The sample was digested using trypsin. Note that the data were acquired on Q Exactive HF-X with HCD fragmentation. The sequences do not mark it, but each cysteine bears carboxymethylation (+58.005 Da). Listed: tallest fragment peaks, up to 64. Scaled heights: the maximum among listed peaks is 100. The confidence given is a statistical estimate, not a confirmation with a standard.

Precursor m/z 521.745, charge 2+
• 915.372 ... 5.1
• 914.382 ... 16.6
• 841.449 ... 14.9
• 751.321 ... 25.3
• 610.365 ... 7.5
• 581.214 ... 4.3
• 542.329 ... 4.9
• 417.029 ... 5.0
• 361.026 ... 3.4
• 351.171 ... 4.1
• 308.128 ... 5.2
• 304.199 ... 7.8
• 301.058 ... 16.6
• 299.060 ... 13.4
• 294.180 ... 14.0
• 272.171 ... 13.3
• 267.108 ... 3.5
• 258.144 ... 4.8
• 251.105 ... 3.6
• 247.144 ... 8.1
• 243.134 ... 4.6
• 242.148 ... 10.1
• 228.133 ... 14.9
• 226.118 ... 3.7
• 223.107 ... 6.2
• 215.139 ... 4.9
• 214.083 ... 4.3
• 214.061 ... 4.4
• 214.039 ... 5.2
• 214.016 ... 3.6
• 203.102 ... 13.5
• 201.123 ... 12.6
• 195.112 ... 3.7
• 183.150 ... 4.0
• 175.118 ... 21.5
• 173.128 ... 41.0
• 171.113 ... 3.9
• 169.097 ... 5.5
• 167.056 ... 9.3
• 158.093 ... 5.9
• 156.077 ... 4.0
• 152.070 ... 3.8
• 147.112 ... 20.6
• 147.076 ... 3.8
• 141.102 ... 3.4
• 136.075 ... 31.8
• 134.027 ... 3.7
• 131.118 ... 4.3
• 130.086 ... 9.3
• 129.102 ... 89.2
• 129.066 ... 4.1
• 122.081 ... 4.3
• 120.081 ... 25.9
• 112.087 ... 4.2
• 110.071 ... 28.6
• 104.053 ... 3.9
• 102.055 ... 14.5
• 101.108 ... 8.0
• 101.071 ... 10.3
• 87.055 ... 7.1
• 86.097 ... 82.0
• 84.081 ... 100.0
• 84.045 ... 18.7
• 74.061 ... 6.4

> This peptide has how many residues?
8 residues long.

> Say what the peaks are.
* 84.081 = imm(K-NH3)
* 86.097 = imm(L/I)
* 87.055 = imm(N)
* 101.108 = a(1)+
* 104.053 = imm(M)
* 112.087 = imm(R-NH3)
* 136.075 = imm(Y)
* 158.093 = y(1)-NH3+
* 175.118 = y(1)+
* 581.214 = y(4)+
* 751.321 = y(6)+
* 914.382 = y(7)+

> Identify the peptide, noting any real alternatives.
KYGLNMCR
Probability correct: 98%

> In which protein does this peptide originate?
Small ribosomal subunit protein uS14 (Rps29, P62274, Mus musculus), residues 33 to 40 (other genes whose proteins hold it: 2).